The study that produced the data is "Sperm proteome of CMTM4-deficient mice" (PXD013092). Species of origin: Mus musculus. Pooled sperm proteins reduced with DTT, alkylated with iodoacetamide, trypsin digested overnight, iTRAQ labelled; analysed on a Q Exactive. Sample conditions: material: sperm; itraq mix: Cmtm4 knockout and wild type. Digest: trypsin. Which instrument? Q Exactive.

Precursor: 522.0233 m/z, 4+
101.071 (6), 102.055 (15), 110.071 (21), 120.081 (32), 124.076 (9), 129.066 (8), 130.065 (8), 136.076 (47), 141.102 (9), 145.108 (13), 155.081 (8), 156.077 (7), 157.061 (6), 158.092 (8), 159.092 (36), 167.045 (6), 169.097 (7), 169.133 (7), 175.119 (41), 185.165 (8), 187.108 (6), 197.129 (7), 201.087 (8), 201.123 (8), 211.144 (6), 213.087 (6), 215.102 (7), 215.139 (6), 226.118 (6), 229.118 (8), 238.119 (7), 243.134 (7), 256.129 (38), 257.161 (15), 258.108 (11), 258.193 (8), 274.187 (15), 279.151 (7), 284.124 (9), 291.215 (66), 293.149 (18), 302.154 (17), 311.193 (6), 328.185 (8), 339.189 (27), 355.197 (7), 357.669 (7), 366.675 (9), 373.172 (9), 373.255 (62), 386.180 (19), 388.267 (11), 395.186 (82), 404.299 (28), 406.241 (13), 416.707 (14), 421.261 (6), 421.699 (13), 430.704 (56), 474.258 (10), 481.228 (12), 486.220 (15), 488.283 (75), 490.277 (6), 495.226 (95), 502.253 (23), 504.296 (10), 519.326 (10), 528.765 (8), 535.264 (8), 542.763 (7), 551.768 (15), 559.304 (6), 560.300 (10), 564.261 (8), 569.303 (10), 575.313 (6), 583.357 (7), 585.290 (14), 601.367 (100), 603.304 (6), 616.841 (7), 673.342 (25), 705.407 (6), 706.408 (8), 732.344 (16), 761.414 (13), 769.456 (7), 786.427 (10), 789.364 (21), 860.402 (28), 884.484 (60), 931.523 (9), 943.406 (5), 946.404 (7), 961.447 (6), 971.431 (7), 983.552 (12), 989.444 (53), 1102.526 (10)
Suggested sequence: [iTRAQ4plex]-GHYTEGAELVDS[Dehydrated]VLDVVR
Confidence: more likely than not
Could also be: [iTRAQ4plex]-GHYTEGAELVD[Dehydrated]SVLDVVR, less likely
Neutral mass: 2084.064 Da
Assignments for the leading candidate: 175.119: y1, 274.187: y2, 373.255: y3, 488.283: y4, 601.367: y5, 769.456: y7, 884.484: y8, 983.552: y9, 339.189: b2, 502.253: b3, 603.304: b4, 302.154: b4^2, 732.344: b5, 366.675: b5^2, 789.364: b6, 395.186: b6^2, 860.402: b7, 430.704: b7^2, 989.444: b8, 495.226: b8^2, 1102.526: b9, 551.768: b9^2, 158.092: y1-NH3, 257.161: y2-NH3, 583.357: y5-H2O, 585.290: b4-H2O, 293.149: b4-H2O^2, 357.669: b5-H2O^2, 386.180: b6-H2O^2, 421.699: b7-H2O^2, 971.431: b8-H2O, 486.220: b8-H2O^2, 542.763: b9-H2O^2, 311.193: a2, 474.258: a3, 961.447: a8, 101.071: GA-CO internal, 129.066: GA internal, 141.102: S[Dehydrated]V-CO internal, 169.097: S[Dehydrated]V internal, 187.108: VD-CO internal, 201.087: AE internal, 201.123: LD-CO internal, 215.102: VD internal, 215.139: EL-CO internal, 229.118: LD internal, 243.134: EL internal, 258.108: EGA internal, 284.124: VDS[Dehydrated] internal, 328.185: LVD internal, 102.055: immonium E, 110.071: immonium H, 136.076: immonium Y, 145.108: whole tag